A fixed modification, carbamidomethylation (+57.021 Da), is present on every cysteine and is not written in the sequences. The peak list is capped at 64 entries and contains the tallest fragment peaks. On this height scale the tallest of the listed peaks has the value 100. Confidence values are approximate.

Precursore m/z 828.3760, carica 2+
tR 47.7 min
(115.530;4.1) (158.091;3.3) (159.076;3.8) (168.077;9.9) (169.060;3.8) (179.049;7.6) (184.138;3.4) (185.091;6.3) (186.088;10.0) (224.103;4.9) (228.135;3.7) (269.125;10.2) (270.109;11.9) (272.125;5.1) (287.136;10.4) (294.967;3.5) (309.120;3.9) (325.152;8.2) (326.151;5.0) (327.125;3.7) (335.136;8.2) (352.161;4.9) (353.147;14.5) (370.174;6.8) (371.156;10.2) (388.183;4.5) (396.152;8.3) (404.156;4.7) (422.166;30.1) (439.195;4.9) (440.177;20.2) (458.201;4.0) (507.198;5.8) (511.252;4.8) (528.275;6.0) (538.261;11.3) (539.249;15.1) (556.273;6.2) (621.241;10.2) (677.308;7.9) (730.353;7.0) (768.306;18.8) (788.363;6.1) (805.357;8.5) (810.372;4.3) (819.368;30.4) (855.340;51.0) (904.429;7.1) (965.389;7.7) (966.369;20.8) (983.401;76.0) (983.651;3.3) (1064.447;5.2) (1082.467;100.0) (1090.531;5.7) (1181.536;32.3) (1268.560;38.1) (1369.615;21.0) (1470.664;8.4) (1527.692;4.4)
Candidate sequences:
1. QGTTSVVQSFNRGDC, 99%
Modified residues: only the fixed ones
Formula: C66H106N22O26S
Error: +0.3 ppm
Matched intensity: 70%
Bonds covered: 12 of 14
Peak annotations: 179.049 y1 | 507.198 y4 | 621.241 y5 | 768.306 y6 | 855.340 y7 | 983.401 y8 | 1082.467 y9 | 1181.536 y10 | 1268.560 y11 | 1369.615 y12 | 1470.664 y13 | 1527.692 y14 | 186.088 b2 | 287.136 b3 | 388.183 b4 | 965.389 y8-18 | 966.369 y8-17 | 168.077 b2-18 | 169.060 b2-17 | 269.125 b3-18 | 270.109 b3-17 | 370.174 b4-18 | 371.156 b4-17 | 556.273 b6-18 | 730.353 b14-18(2+) | 158.091 a2 | 819.368 p-18(2+) | 159.076 GT internal | 228.135 VQ internal

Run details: The sample under study is from Homo sapiens. The sample: material: urine; method: Orbitrap Exploris 480, FAIMS 3 compensation voltages, 180 min gradient. Protease for the digest: trypsin. Fragmented by HCD.